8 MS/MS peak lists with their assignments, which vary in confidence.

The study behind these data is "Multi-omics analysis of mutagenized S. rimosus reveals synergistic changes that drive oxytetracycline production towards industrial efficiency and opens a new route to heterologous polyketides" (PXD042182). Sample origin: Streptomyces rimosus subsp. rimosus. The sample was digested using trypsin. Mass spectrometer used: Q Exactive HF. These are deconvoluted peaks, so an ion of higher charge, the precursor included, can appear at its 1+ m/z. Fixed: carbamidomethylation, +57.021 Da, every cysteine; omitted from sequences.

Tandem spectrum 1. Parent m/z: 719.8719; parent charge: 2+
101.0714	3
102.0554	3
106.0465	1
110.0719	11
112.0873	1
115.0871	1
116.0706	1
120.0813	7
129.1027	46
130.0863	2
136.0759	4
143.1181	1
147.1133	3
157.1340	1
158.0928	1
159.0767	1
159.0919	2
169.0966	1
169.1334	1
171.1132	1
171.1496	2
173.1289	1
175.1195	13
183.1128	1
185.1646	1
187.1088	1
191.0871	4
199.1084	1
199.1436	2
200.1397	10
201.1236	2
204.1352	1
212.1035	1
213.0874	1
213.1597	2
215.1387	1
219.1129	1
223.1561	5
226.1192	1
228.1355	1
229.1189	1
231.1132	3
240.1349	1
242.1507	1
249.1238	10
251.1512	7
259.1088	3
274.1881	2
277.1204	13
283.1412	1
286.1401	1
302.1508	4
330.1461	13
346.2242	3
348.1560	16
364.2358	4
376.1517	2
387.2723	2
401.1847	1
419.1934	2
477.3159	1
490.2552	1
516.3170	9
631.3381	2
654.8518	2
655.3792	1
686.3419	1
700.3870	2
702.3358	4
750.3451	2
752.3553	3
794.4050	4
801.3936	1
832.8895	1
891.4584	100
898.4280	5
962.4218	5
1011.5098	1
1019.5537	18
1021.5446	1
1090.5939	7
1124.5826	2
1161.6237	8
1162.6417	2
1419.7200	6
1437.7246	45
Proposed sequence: EFAAKPYDELVR selected as M+1 (confidence 0.90)
Order not shown by the fragments: none
Labelled peaks: 175.1195 (y1), 274.1881 (y2), 387.2723 (y3), 516.3170 (y4), 631.3381 (y5), 794.4050 (y6), 891.4584 (y7), 1019.5537 (y8), 1090.5939 (y9), 1161.6237 (y10), 654.8518 (y11^2+), 277.1204 (b2), 348.1560 (b3), 419.1934 (b4), 158.0928 (y1-17), 259.1088 (b2-18), 330.1461 (b3-18), 401.1847 (b4-18), 102.0554 (a1), 249.1238 (a2), 185.1646 (int LV-28), 200.1397 (int AK), 213.1597 (int LV), 219.1129 (int FA), 376.1517 (int PYD), 112.0873 (imm R-17), 120.0813 (imm F), 136.0759 (imm Y)

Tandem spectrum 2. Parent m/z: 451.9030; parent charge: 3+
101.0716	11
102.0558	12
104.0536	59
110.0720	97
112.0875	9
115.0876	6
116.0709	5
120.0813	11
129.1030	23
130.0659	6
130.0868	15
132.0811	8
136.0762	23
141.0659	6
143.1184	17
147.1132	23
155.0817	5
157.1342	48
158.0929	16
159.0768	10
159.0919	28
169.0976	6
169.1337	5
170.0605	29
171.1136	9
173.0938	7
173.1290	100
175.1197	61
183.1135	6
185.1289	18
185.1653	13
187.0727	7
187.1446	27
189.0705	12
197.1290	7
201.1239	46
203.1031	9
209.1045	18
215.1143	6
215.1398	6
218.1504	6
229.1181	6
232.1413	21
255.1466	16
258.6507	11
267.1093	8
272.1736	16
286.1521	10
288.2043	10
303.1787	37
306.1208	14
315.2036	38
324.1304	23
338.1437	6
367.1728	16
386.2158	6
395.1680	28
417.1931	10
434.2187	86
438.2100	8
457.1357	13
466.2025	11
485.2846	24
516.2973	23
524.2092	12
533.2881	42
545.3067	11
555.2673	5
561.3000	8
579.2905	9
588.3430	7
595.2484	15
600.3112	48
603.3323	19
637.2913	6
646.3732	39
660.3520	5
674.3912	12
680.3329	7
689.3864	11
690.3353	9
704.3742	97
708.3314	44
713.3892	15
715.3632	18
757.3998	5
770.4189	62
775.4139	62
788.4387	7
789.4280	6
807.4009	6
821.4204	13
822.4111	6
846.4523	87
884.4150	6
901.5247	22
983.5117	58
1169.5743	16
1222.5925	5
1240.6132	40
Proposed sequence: LAGEHAELVMAGR (confidence 0.99)
Organism: Streptomyces rimosus
Order not shown by the fragments: G3-E4
Labelled peaks: 175.1197 (y1), 232.1413 (y2), 303.1787 (y3), 434.2187 (y4), 533.2881 (y5), 646.3732 (y6), 775.4139 (y7), 846.4523 (y8), 983.5117 (y9), 1169.5743 (y11), 1240.6132 (y12), 185.1289 (b2), 579.2905 (b6), 708.3314 (b7), 821.4204 (b8), 158.0929 (y1-17), 215.1143 (y2-17), 286.1521 (y3-17), 417.1931 (y4-17), 757.3998 (y7-18), 1222.5925 (y12-18), 157.1342 (a2), 159.0768 (int GE-28), 187.0727 (int GE), 209.1045 (int HA), 267.1093 (int EH), 306.1208 (int GEH-18), 324.1304 (int GEH), 395.1680 (int AGEH), 102.0558 (imm E), 104.0536 (imm M), 110.0720 (imm H), 112.0875 (imm R-17)

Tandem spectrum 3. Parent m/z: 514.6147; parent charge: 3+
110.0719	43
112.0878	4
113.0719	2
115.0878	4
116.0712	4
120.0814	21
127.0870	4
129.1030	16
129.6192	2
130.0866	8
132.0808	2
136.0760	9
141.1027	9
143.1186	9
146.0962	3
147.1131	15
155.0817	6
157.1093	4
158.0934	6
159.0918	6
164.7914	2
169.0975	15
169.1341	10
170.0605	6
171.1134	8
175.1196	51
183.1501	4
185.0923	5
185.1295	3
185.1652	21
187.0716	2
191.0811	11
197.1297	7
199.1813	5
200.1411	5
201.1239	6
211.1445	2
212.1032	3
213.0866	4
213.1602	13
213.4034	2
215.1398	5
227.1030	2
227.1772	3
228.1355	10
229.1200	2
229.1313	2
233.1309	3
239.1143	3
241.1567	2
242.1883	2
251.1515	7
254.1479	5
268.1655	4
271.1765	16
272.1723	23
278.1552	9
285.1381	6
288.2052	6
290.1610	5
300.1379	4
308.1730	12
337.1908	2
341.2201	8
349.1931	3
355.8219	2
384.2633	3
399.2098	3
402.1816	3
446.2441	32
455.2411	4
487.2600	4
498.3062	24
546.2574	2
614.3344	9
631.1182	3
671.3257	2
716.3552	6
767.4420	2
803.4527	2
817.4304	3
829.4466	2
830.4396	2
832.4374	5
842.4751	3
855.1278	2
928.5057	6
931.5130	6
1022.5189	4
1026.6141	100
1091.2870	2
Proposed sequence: VLGLHFFNPAPAMK (confidence 0.99)
Organism: Streptomyces rimosus
Order not shown by the fragments: V1-L2, G3-H5, F6-N8, P9-A10
Labelled peaks: 147.1131 (y1), 278.1552 (y2), 349.1931 (y3), 446.2441 (y4), 614.3344 (y6), 1022.5189 (y9), 213.1602 (b2), 928.5057 (b8), 129.1030 (y1-18), 130.0866 (y1-17), 185.1652 (a2), 242.1883 (a3), 300.1379 (int PAM), 308.1730 (int GLH), 337.1908 (int PAPA), 455.2411 (int GLHF), 110.0719 (imm H), 120.0814 (imm F)

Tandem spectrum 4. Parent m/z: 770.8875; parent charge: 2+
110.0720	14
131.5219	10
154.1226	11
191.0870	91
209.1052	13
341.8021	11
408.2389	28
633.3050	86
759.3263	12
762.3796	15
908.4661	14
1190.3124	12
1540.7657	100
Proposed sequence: KAAHTVYHPAGTCK (confidence 0.60); else anything else (confidence 0.40)
Labelled peaks: 633.3050 (y6), 408.2389 (b4), 908.4661 (b8), 762.3796 (prec-17^2+), 1540.7657 (prec), 110.0720 (imm H)

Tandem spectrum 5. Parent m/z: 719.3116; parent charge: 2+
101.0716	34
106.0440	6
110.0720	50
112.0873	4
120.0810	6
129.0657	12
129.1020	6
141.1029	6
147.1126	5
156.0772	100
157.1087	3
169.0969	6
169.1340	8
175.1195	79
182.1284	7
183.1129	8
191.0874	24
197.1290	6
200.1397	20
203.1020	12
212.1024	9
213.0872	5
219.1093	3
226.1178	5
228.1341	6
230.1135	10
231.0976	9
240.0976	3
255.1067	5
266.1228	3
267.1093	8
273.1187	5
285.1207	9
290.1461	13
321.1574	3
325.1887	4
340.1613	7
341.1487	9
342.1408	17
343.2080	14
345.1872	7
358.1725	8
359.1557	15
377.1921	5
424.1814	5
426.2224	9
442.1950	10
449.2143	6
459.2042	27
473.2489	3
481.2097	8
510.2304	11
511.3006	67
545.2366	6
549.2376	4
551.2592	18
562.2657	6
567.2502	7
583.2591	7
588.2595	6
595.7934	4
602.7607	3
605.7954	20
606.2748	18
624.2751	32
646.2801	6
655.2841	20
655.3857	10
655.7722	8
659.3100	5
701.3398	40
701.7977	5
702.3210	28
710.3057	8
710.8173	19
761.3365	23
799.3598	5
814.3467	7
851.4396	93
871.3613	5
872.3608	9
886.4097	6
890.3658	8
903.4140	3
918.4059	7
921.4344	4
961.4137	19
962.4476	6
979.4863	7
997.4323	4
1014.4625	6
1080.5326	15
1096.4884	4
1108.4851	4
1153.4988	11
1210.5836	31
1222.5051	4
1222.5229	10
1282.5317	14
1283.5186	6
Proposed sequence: GASGGFAEHGGPAGEH (confidence 0.99)
Organism: Streptomyces rimosus
Order not shown by the fragments: G1-A2, P12-A13
Labelled peaks: 156.0772 (y1), 285.1207 (y2), 342.1408 (y3), 510.2304 (y5), 567.2502 (y6), 624.2751 (y7), 761.3365 (y8), 890.3658 (y9), 961.4137 (y10), 481.2097 (y10^2+), 1108.4851 (y11), 583.2591 (y12^2+), 1222.5229 (y13), 655.2841 (y14^2+), 129.0657 (b2), 273.1187 (b4), 814.3467 (b9), 871.3613 (b10), 1096.4884 (b13), 1153.4988 (b14), 1282.5317 (b15), 267.1093 (y2-18), 549.2376 (y6-18), 606.2748 (y7-18), 872.3608 (y9-18), 602.7607 (y13-18^2+), 646.2801 (y14-18^2+), 255.1067 (b4-18), 459.2042 (b6-18), 101.0716 (a2), 710.3057 (prec-18^2+), 212.1024 (int GGP), 226.1178 (int GPA), 110.0720 (imm H), 120.0810 (imm F)

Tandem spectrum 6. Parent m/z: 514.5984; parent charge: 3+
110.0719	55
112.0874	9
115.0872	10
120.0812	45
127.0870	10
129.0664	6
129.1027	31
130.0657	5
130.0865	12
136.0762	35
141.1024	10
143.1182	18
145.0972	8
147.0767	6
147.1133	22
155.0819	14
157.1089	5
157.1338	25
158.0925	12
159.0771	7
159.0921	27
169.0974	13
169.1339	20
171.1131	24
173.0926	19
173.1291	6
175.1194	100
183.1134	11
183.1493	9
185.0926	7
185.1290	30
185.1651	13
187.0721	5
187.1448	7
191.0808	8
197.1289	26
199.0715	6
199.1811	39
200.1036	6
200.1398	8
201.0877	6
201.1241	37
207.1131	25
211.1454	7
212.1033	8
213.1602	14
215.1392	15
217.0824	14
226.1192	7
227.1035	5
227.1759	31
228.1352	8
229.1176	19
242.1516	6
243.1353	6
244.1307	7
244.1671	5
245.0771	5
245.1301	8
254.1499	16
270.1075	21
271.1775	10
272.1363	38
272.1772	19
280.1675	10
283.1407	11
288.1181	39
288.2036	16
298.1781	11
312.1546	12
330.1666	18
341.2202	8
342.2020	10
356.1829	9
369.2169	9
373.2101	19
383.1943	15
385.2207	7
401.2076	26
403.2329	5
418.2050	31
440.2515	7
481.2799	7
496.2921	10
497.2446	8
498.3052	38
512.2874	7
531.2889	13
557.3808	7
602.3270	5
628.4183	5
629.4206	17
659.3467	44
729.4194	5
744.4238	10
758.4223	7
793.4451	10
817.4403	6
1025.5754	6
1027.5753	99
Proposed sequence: LDLTDEPVGAIGADR (confidence 0.99)
Organism: Streptomyces rimosus
Order not shown by the fragments: L1-D2, T4-P7, G12-D14
Labelled peaks: 175.1194 (y1), 418.2050 (y4), 531.2889 (y5), 602.3270 (y6), 659.3467 (y7), 758.4223 (y8), 229.1176 (b2), 342.2020 (b3), 157.1089 (y1-18), 158.0925 (y1-17), 272.1363 (y2-18), 201.1241 (a2), 112.0874 (imm R-17)

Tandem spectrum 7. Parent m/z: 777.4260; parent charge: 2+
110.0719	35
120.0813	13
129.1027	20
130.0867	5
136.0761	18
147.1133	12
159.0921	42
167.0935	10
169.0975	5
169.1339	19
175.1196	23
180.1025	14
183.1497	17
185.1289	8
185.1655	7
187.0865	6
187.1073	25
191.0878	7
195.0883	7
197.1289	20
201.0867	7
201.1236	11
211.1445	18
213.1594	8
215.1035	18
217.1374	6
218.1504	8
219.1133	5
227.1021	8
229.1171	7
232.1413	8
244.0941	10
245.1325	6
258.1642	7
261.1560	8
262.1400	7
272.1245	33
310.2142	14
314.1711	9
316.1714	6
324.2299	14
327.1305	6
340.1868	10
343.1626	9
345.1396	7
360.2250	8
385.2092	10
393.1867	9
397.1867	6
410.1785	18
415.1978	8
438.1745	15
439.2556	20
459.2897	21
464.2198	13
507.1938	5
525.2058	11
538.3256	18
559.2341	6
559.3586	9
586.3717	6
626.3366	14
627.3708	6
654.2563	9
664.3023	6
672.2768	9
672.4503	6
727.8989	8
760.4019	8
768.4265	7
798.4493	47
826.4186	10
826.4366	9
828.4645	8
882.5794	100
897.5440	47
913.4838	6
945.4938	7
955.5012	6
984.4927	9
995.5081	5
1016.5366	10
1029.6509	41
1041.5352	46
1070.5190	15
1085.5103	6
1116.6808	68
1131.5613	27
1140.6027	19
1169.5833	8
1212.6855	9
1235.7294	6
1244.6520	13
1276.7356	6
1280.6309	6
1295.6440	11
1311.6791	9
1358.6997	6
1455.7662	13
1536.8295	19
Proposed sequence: NEGHSFPILVLTAR (confidence 0.99)
Organism: Streptomyces rimosus
Order not shown by the fragments: N1-E2, P7-L9, V10-A13
Labelled peaks: 175.1196 (y1), 559.3586 (y5), 882.5794 (y8), 1029.6509 (y9), 1116.6808 (y10), 627.3708 (y11^2+), 244.0941 (b2), 438.1745 (b4), 525.2058 (b5), 672.2768 (b6), 1235.7294 (y11-18), 507.1938 (b5-18), 410.1785 (a4), 768.4265 (prec-18^2+), 324.2299 (int PIL), 110.0719 (imm H), 120.0813 (imm F)

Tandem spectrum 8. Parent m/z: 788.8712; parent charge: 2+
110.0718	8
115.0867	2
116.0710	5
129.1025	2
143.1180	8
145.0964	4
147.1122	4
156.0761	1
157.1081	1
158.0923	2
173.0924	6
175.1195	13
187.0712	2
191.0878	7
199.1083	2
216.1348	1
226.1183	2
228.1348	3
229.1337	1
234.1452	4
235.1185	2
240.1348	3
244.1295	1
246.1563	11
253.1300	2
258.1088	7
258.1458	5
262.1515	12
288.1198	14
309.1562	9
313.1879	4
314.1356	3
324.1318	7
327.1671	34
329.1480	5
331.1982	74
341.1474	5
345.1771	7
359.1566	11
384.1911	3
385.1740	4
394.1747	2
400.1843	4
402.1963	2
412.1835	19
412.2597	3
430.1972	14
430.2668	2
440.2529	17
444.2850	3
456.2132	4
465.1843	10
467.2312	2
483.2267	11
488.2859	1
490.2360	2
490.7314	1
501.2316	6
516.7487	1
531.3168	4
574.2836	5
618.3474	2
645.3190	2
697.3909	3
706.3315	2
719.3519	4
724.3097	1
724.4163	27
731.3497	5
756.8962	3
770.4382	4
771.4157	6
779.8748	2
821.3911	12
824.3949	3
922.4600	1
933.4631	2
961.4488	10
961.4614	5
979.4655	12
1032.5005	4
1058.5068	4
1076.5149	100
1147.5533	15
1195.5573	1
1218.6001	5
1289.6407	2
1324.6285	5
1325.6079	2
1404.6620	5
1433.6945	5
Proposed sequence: TADAAAPGTPGREEHP (confidence 0.99)
Organism: Streptomyces rimosus
Order not shown by the fragments: T1-A2, G8-T9, P10-E13
Labelled peaks: 116.0710 (y1), 253.1300 (y2), 821.3911 (y7), 979.4655 (y9), 490.2360 (y9^2+), 1076.5149 (y10), 1147.5533 (y11), 574.2836 (y11^2+), 1218.6001 (y12), 1289.6407 (y13), 645.3190 (y13^2+), 1404.6620 (y14), 173.0924 (b2), 288.1198 (b3), 359.1566 (b4), 430.1972 (b5), 501.2316 (b6), 1195.5573 (b13), 1324.6285 (b14), 731.3497 (b15^2+), 235.1185 (y2-18), 706.3315 (y6-18), 961.4488 (y9-18), 1058.5068 (y10-18), 341.1474 (b4-18), 412.1835 (b5-18), 483.2267 (b6-18), 145.0964 (a2), 779.8748 (prec-18^2+), 187.0712 (int AD), 199.1083 (int TP), 226.1183 (int APG), 240.1348 (int AAP), 258.1088 (int ADA), 327.1671 (int APGT), 329.1480 (int ADAA), 110.0718 (imm H)